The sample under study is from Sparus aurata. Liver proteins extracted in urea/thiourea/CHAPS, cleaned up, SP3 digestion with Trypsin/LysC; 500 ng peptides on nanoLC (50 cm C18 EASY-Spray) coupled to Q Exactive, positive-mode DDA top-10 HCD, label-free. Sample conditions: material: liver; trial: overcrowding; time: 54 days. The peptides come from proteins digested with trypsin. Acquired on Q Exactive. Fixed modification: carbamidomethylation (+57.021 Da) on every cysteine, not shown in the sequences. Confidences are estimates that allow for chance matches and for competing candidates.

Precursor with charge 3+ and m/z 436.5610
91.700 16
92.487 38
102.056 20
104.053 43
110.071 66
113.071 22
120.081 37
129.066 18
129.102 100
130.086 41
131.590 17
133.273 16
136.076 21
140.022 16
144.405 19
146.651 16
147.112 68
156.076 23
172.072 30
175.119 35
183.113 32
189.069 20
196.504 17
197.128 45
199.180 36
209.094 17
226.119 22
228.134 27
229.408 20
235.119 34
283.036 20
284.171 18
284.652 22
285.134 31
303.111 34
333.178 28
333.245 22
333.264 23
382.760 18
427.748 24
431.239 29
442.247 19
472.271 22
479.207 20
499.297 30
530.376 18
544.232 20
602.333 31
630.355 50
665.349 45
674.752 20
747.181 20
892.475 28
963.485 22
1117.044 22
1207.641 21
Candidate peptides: {"NGMILNPHFHK": "firm"}
PTMs: none; Chemical formula: C59H90N18O14S; Protein: 60S ribosomal protein L13 (RPL13, A0A671XSV9); Order not shown by the fragments: N1-G2, L5-N6
Peak labels:
y(1)-H2O+: 129.102
y(1)+: 147.112
imm(H): 110.071
y(5)+: 665.349
imm(M): 104.053
y(1)-NH3+: 130.086
imm(F): 120.081
b(3)+: 303.111
b(2)+: 172.072
y(3)+: 431.239
y(5)++: 333.178
y(7)+: 892.475
y(4)++: 284.652
y(2)+: 284.171